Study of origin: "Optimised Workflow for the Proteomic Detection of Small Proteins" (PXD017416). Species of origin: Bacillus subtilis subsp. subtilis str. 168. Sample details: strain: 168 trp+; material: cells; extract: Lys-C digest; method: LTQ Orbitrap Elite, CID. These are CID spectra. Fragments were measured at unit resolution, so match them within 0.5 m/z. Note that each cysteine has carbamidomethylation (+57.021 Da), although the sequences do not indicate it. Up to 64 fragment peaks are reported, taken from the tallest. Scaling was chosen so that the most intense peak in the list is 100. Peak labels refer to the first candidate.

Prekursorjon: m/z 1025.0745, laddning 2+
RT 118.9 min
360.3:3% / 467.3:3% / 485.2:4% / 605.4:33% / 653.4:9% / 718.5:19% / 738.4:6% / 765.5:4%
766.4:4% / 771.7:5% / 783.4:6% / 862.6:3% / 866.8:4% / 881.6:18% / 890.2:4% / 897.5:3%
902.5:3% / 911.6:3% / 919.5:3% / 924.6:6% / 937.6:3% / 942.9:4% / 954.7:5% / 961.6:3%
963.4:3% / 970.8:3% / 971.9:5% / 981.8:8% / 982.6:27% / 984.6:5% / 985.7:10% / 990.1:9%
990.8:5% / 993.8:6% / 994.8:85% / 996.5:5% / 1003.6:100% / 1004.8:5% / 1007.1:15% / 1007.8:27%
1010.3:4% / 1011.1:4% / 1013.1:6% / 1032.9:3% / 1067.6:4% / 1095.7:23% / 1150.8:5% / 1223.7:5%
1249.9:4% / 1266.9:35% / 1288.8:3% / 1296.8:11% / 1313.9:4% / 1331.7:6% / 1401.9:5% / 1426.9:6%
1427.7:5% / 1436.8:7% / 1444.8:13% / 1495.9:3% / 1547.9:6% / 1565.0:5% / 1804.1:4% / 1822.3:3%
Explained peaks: 467.3 (b5-H2O) | 485.2 (b5) | 605.4 (y5) | 653.4 (b7-NH3) | 718.5 (y6) | 765.5 (b8-H2O) | 766.4 (b8-NH3) | 783.4 (b8) | 881.6 (y7) | 911.6 (y16^2) | 937.6 (b9-NH3) | 954.7 (b9) | 982.6 (y8) | 1067.6 (b10) | 1095.7 (y9) | 1266.9 (y10) | 1313.9 (b12-H2O) | 1331.7 (b12) | 1426.9 (b13-H2O) | 1444.8 (b13) | 1547.9 (y13-NH3) | 1565.0 (y13)
Candidates:
1. QVAADQGIK[Carbamyl]LTYLPYVVK, 0.90
Theoretical neutral mass: 2048.1306 Da | Precursor error: +1.9 ppm | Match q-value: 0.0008 | Protein: Dihydrolipoyllysine-residue acetyltransferase component of pyruvate dehydrogenase complex (pdhC, P21883) | Location: 258-275 | Taxon: Bacillus subtilis | Order taken from the database: Q1-V2, A3-D5, Q6-I8, P14-K18